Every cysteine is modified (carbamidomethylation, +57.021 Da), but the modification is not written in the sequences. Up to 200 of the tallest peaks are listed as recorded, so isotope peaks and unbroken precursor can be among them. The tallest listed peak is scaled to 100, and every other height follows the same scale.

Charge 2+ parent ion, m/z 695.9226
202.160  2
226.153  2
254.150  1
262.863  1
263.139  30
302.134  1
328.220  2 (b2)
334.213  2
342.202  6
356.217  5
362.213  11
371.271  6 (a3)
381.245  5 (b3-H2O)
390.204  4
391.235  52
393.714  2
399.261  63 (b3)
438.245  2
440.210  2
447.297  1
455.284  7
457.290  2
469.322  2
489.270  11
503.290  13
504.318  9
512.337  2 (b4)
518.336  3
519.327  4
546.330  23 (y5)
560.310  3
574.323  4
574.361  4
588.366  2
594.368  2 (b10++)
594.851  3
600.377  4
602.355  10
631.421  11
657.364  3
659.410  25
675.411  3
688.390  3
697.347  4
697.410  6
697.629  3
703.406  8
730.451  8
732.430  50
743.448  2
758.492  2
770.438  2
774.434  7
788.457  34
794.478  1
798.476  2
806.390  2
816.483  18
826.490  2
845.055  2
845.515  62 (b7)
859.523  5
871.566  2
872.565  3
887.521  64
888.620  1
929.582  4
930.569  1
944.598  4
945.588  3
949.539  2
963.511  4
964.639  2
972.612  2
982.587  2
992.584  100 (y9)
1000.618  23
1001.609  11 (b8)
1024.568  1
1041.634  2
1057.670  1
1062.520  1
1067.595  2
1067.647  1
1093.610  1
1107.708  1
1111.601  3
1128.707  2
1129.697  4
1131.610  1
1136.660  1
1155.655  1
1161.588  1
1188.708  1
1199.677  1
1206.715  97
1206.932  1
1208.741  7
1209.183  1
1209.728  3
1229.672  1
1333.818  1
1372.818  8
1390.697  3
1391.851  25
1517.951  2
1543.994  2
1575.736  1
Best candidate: K(hib)IAILGYRSVGK
Probability correct: 0.75
Alternatives: none close

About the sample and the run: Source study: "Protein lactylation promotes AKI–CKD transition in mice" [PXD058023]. The origin of the sample is Mus musculus. Sample details: material: kidney. Proteolysis was carried out with trypsin. Note that the instrument was timsTOF Pro. Note that fragments of known charge are reported as if singly charged.